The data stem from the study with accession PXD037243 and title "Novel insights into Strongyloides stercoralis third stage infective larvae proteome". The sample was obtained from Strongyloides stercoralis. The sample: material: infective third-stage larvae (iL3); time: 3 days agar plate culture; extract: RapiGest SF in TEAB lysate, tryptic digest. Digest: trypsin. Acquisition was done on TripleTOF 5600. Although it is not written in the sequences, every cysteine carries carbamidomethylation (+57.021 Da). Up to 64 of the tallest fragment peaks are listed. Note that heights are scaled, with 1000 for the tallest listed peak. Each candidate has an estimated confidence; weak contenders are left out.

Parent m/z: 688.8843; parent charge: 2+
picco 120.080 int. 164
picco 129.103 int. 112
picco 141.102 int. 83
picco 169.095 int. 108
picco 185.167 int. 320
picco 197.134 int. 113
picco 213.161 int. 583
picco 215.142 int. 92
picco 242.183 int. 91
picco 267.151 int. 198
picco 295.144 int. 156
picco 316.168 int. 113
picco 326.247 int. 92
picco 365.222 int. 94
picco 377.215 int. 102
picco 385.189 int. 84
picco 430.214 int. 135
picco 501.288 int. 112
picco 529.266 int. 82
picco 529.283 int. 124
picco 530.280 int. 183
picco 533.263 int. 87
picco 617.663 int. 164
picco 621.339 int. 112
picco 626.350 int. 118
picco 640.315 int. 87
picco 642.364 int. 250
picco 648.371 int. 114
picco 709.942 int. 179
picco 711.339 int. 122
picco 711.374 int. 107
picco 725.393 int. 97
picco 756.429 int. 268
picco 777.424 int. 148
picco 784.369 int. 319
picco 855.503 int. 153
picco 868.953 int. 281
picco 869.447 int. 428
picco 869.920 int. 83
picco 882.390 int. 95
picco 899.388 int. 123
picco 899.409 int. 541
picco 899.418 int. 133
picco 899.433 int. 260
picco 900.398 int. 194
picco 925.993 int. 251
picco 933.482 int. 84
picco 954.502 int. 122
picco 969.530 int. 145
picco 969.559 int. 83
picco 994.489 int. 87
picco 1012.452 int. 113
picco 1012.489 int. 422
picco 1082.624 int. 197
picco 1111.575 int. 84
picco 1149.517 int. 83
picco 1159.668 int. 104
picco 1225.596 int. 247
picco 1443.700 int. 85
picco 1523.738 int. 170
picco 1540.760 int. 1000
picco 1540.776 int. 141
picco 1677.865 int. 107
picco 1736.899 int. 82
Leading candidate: FFINVNPDVAIK
ID confidence: 0.90
Modifications: none | Chemical formula: C66H101N15O17 | Mass error: +2.9 ppm | Explained intensity: 13% | Source protein: Ig-like domain-containing protein (A0A913I9R6) | Location: 1408-1419 | Organism: Strongyloides stercoralis | Order not fixed by the main ion series: N6-K12
Interpreted peaks: immonium F = 120.080, y1-H2O = 129.103, a2 = 267.151, b2 = 295.144, b5 = 621.339, y7 = 756.429, y8 = 855.503, y9 = 969.530, y10 = 1082.624